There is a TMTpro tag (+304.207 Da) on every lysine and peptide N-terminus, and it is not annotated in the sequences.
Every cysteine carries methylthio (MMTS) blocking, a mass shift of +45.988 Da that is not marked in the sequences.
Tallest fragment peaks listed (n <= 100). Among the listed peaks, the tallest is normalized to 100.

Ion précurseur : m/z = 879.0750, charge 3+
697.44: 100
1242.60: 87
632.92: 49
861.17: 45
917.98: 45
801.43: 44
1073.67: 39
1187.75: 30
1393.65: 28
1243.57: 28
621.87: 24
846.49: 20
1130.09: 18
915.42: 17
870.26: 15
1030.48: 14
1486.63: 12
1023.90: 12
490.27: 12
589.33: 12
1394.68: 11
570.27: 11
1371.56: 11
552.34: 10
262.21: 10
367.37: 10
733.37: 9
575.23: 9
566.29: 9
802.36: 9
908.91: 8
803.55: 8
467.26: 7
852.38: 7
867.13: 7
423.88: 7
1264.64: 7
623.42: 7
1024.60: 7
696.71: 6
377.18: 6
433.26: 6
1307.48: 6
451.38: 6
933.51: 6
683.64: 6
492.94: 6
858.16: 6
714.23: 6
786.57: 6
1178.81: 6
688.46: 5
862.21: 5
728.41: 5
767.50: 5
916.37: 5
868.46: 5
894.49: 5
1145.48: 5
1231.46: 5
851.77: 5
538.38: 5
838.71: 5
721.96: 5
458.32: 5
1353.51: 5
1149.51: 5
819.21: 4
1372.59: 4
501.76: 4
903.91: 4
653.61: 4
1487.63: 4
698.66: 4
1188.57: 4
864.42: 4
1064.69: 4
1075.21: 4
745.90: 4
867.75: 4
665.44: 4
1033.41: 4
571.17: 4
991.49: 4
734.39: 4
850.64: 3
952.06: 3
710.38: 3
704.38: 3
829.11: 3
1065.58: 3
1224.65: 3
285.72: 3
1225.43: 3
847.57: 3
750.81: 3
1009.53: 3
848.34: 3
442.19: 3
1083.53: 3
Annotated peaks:
y2 +SR 262.21
y3 +D 377.18
y4 +L 490.27
y5 +V 589.33
y6 +D 704.38
y7 +P 801.43
y8 +N 915.42
y9 +D 1030.48
y10 +D 1145.48
y11 +P 1242.60
y11²⁺ 621.87
y12 +E 1371.56
y13 +D 1486.63
y17²⁺ 952.06
y18²⁺ +Y 1033.41
b1 +Q 433.26
b2 +H 570.27
b3 +Y 733.37
b3²⁺ 367.37
b4 +L 846.49
b5 +S 933.51
b5²⁺ 467.26
b7 +SE 1149.51
b7²⁺ 575.23
b8 +D 1264.64
b8²⁺ 632.92
b9 +E 1393.65
b9²⁺ 697.44
b10²⁺ +P 745.90
b12²⁺ +DD 861.17
b13²⁺ +N 917.98
b15²⁺ +PD 1023.90
b16²⁺ +V 1073.67
b17²⁺ +L 1130.09
b18²⁺ +D 1187.75
b2-H2O 552.34
b13-H2O²⁺ 908.91
b2 M+1 571.17
b3 M+1 734.39
y7 M+1 802.36
b4 M+1 847.57
y8 M+1 916.37
y11 M+1 1243.57
y12 M+1 1372.59
b9 M+1 1394.68
y13 M+1 1487.63
Candidates, best first:
1) QHYLSSEDEPDDNPDVLDSR | 0.99
Chemical formula: C104[13C]7H168N28[15N]2O44; Monoisotopic mass: 2634.2006 Da; Cleavages seen: 17 of 19

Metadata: organism=Homo sapiens. Conditions of this sample: strain: neuroblastoma cell line expressing inducible ALK-BirA*; material: cells; extract: streptavidin pull-down of biotinylated proteins. The digestion used trypsin. Mass spectrometer: Orbitrap Fusion Lumos. Fragmentation method: CID. Fragment m/z values are accurate only to about 0.5.